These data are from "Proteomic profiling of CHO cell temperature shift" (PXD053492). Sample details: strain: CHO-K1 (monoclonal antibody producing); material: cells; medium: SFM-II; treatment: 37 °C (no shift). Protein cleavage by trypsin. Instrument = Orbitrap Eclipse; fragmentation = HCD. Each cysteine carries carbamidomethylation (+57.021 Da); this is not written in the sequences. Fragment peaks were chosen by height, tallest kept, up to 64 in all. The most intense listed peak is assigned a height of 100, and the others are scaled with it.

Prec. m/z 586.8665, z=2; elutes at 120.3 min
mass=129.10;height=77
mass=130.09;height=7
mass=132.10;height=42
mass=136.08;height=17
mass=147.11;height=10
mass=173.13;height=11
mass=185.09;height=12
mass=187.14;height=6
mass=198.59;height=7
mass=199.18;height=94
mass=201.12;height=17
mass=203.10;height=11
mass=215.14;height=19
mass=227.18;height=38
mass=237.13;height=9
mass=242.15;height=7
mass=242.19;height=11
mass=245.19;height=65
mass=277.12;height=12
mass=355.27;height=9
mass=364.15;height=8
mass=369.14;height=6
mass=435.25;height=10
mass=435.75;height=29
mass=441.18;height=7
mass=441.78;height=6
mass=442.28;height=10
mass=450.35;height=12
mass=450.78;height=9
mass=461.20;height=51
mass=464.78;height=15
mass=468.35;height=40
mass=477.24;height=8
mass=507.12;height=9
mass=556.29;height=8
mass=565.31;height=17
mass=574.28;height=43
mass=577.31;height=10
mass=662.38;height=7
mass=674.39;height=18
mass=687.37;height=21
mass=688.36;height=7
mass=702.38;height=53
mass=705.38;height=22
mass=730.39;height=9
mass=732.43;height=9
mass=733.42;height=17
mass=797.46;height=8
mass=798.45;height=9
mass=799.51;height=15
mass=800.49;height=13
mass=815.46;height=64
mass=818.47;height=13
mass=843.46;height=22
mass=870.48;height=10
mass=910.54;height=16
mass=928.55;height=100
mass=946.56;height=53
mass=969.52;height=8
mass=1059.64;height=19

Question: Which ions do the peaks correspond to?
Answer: y1 = 132.10, y2 = 245.19, y6 = 705.38, y7 = 818.47, y8 = 946.56, y9 = 1059.64, b2 = 227.18, b3 = 355.27, b4 = 468.35, b7 = 799.51, b8 = 928.55, b8²⁺ = 464.78, y6-H2O = 687.37, b4-H2O = 450.35, b8-H2O = 910.54, a2 = 199.18, PS internal = 185.09, LK internal = 242.19, FE internal = 277.12, PSFE internal = 461.20, PSFEL internal = 574.28

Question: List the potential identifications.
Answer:
- ILKLPSFELL: 99%

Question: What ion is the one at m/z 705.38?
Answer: You are looking at y6 at m/z 705.38, which corresponds to the last 6 residues (PSFELL), charge 1+.

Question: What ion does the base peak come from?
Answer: The annotation at m/z 928.55 is b8, which stands for the first 8 residues (ILKLPSFE), charge 1+.

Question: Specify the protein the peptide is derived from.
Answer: DNA damage-binding protein 1 (Ddb1, A0A9J7FL88), residues 580 to 589.